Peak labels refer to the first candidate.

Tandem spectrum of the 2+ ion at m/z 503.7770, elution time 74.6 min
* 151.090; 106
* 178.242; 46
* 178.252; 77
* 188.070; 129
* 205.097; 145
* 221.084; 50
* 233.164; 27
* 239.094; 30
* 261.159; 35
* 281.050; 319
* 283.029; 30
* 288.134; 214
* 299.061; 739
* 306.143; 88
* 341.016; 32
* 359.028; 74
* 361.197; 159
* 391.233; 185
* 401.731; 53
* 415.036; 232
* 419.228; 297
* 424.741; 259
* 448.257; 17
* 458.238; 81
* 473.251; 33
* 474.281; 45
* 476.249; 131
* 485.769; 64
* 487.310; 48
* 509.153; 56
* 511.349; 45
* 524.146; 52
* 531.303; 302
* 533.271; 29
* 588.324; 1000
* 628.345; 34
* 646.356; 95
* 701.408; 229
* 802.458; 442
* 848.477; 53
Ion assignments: y1+ +W at 205.097, y2+ +R at 361.197, y3+ +I at 474.281, y4+ +G at 531.303, y5+ +G at 588.324, y6+ +I at 701.408, y7+ +F at 848.477, y7++ at 424.741, b3+ +ASF at 306.143, b4+ +I at 419.228, b5+ +G at 476.249, b6+ +G at 533.271, b7+ +I at 646.356, b8+ +R at 802.458, b8++ at 401.731, b3-H2O+ at 288.134, b5-H2O+ at 458.238, b7-H2O+ at 628.345, a4+ at 391.233, a5+ at 448.257, internal FI-CO at 233.164, internal FI at 261.159
Plausible peptides:
1) ASFIGGIRW, probability 0.99
Modifications: none | Elemental formula: C48H71N13O11 | Explained intensity: 64% | Cleavages seen: 7 of 8 | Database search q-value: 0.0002 | Organism: Homo sapiens | Order not fixed by the main ion series: A1-S2

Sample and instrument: The sample analysed here came from Homo sapiens. The sample: material: CD34-enriched hematopoietic progenitor cells from mobilized blood; clinical group: benign (no hematological malignancy); extract: HLA class I peptides (W6/32 immunoaffinity); method: nano-LC-MS/MS, Orbitrap Fusion Lumos, CID, positive. Which protease was used? None; the peptides were measured undigested. Ion dissociation was performed by CID.